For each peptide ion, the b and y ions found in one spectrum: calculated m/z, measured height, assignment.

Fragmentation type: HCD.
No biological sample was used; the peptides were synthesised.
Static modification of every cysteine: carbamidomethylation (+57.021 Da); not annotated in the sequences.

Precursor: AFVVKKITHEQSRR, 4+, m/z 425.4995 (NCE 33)
> 175.1190	16 = y1
> 219.1128	26 = b2
> 271.4756	3 = y6^3+
> 273.6590	5 = y4^2+
> 305.1581	2 = y7^3+
> 318.1812	4 = b3
> 331.2201	1 = y2
> 338.1803	5 = y5^2+
> 342.8528	1 = y8^3+
> 385.5511	4 = y9^3+
> 406.7097	15 = y6^2+
> 418.2521	1 = y3
> 428.2495	39 = y10^3+
> 457.2336	33 = y7^2+
> 461.2723	38 = y11^3+
> 494.2951	37 = y12^3+
> 513.7756	53 = y8^2+
> 543.3179	18 = y13^3+
> 546.3107	3 = y4
> 577.8231	100 = y9^2+
> 641.8705	73 = y10^2+
> 675.3533	2 = y5
> 691.4048	27 = y11^2+
> 740.9390	2 = y12^2+
> 812.4122	1 = y6
> 913.4598	1 = y7
> 1026.5439	1 = y8

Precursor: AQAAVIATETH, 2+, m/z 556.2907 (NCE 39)
> 156.0768	72 = y1
> 200.1030	100 = b2
> 257.1244	55 = y2
> 271.1401	61 = b3
> 336.1716	1 = y6^2+
> 342.1772	13 = b4
> 386.1670	13 = y3
> 441.2456	2 = b5
> 487.2147	18 = y4
> 558.2518	19 = y5
> 671.3359	12 = y6
> 770.4043	4 = y7
> 841.4414	3 = y8
> 912.4785	4 = y9

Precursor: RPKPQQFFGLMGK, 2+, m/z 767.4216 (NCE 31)
> 147.1128	27 = y1
> 204.1343	100 = y2
> 254.1611	34 = b2
> 335.1747	72 = y3
> 382.2561	19 = b3
> 441.7509	4 = b7^2+
> 448.2588	9 = y4
> 505.2803	26 = y5
> 515.2851	5 = b8^2+
> 543.7958	22 = b9^2+
> 600.3378	32 = b10^2+
> 607.3674	9 = b5
> 652.3487	15 = y6
> 665.8581	10 = b11^2+
> 694.3688	7 = b12^2+
> 735.4260	17 = b6
> 799.4171	9 = y7
> 882.4944	14 = b7
> 1029.5629	20 = b8
> 1086.5844	19 = b9
> 1152.5870	14 = y10
> 1199.6683	49 = b10
> 1280.6820	3 = y11
> 1330.7089	33 = b11
> 1377.7347	5 = y12
> 1387.7303	14 = b12

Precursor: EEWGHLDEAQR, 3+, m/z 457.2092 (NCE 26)
> 175.1190	9 = y1
> 259.0925	7 = b2
> 303.1775	9 = y2
> 374.2146	11 = y3
> 434.7172	22 = y7^2+
> 463.2279	100 = y8^2+
> 503.2572	12 = y4
> 556.2676	71 = y9^2+
> 618.2842	15 = y5
> 620.7889	4 = y10^2+
> 731.3682	15 = y6

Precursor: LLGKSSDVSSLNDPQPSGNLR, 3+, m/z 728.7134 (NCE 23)
> 175.1190	5 = y1
> 227.1754	8 = b2
> 288.2030	2 = y2
> 322.1797	31 = y6^2+
> 412.2918	2 = b4
> 434.7354	79 = y8^2+
> 444.2453	2 = b9^2+
> 459.2674	5 = y4
> 487.7613	4 = b10^2+
> 492.2489	12 = y9^2+
> 544.3033	3 = b11^2+
> 546.2994	5 = y5
> 549.2703	4 = y10^2+
> 586.3559	1 = b6
> 601.3248	5 = b12^2+
> 605.8124	3 = y11^2+
> 643.3522	100 = y6
> 649.3284	3 = y12^2+
> 658.8383	31 = b13^2+
> 692.8444	4 = y13^2+
> 701.3828	5 = b7
> 707.3646	8 = b14^2+
> 771.3939	18 = b15^2+
> 771.4108	18 = y7
> 800.4512	14 = b8
> 863.4363	3 = b17^2+
> 868.4636	58 = y8
> 887.4833	7 = b9
> 974.5153	9 = b10
> 979.4823	4 = y19^2+
> 983.4905	10 = y9
> 1087.5994	6 = b11
> 1097.5334	11 = y10
> 1201.6423	4 = b12
> 1210.6174	1 = y11
> 1316.6692	22 = b13
> 1541.7805	3 = b15

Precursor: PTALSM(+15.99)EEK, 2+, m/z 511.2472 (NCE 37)
> 147.1128	76 = y1
> 199.1077	100 = b2
> 270.1448	38 = b3
> 276.1554	31 = y2
> 405.1980	27 = y3
> 552.2334	21 = y4
> 639.2654	70 = y5
> 752.3495	38 = y6
> 823.3866	85 = y7
> 924.4343	89 = y8